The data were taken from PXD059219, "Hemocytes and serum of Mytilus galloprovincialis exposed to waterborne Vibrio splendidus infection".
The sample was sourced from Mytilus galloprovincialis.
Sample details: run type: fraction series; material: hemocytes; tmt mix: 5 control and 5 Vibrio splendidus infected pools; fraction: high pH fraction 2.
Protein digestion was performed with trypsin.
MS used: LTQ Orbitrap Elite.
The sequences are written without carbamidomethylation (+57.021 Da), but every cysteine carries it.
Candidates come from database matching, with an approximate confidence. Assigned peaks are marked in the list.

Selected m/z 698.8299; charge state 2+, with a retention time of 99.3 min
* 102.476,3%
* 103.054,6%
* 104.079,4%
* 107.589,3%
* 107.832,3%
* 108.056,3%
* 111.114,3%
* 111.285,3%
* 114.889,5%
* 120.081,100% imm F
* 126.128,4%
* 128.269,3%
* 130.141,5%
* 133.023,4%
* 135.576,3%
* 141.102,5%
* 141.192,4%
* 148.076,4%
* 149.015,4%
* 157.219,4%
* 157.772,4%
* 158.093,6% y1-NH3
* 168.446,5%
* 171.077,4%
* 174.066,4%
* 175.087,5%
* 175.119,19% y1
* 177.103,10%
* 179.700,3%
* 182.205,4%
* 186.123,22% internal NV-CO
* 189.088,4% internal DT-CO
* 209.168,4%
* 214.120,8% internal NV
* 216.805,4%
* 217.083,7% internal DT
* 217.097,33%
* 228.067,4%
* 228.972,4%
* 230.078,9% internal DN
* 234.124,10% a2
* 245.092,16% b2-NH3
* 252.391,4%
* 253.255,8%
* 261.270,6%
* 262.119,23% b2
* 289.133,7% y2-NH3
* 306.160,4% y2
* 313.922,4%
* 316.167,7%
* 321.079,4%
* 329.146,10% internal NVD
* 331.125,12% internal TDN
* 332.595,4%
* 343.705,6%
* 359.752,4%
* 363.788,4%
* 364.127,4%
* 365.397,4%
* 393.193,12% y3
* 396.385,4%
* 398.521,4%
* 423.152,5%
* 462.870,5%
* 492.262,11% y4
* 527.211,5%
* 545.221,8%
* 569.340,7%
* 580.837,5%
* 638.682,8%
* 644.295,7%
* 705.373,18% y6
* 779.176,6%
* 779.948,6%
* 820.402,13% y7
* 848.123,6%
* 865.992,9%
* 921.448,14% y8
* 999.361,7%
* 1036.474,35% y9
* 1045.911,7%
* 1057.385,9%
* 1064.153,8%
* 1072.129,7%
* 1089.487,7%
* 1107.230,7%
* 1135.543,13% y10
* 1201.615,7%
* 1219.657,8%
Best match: FNVDTDNVVSMR [high, 99%]
Source protein: Integrin alpha 8 (MGAL_10B061262, A0A8B6HS10) | Location: 16-27 | Organism: Mytilus galloprovincialis | Order not fixed by the main ion series: F1-N2, N7-V8